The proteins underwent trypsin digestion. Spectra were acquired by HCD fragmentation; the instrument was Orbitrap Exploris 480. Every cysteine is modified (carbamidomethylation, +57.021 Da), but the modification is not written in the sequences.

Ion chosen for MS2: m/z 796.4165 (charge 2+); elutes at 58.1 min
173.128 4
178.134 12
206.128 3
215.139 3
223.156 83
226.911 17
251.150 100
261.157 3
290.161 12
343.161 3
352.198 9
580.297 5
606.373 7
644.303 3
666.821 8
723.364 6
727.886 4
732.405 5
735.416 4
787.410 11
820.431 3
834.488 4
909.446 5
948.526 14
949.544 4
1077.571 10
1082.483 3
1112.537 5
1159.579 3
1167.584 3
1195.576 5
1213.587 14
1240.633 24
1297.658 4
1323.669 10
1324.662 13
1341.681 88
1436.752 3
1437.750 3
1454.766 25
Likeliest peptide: HLTYENVERW[+3.9949]LK 85%
Modifications: oxidation to kynurenine on W10; Elemental formula: C72H110N20O21; Theoretical neutral mass: 1590.8154 Da; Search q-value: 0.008; Observed mass: 1590.818 Da; Residues whose order the peaks leave open: R9-W10
Identified fragments:
606.373 y4
735.416 y5
834.488 y6
948.526 y7
1077.571 y8
1240.633 y9
1341.681 y10
1454.766 y11
727.886 y11(2+)
251.150 b2
352.198 b3
644.303 b5
666.821 b10(2+)
723.364 b11(2+)
1323.669 y10-H2O
1324.662 y10-NH3
1436.752 y11-H2O
1437.750 y11-NH3
223.156 a2
787.410 precursor-H2O(2+)
215.139 internal-LT
343.161 internal-ENV